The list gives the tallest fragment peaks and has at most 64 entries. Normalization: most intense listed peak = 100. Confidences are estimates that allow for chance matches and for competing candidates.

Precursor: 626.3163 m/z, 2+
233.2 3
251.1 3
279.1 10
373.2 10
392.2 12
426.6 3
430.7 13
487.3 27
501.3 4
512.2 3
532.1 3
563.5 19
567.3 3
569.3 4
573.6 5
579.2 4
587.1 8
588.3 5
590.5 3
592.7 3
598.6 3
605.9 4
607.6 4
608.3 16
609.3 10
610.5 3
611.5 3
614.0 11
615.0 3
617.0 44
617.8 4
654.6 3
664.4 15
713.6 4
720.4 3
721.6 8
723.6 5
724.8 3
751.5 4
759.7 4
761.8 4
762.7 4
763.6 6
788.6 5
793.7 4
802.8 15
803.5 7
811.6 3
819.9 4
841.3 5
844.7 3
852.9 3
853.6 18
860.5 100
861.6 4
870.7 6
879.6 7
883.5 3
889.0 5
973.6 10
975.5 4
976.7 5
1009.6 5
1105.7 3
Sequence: YDLPVYQPEK
Certainty: 0.99
PTMs: none
Molecular formula: C59H86N12O18
Calculated mass: 1250.6183 Da
Mass error: -0.2 ppm
Intensity explained: 50%
Backbone bonds with an ion: 7 of 9
Protein: Methionyl-tRNA formyltransferase (fmt, A6QGB6)
Protein's organism: Staphylococcus aureus
Residues the ladder does not order: Y1-D2, P4-V5
Ion assignments: 373.2 = y(3), 501.3 = y(4), 664.4 = y(5), 860.5 = y(7), 430.7 = y(7)^2+, 973.6 = y(8), 487.3 = y(8)^2+, 279.1 = b(2), 392.2 = b(3), 751.5 = b(6), 879.6 = b(7), 976.7 = b(8), 1105.7 = b(9), 251.1 = a(2), 617.0 = parent-18^2+

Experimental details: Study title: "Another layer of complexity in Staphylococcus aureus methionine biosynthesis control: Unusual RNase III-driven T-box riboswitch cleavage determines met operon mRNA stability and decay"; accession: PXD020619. The origin of the sample is Staphylococcus aureus subsp. aureus str. Newman. Digestion: trypsin. The technique used to fragment the peptides was CID. Expect fragment mass errors of up to 0.5 m/z.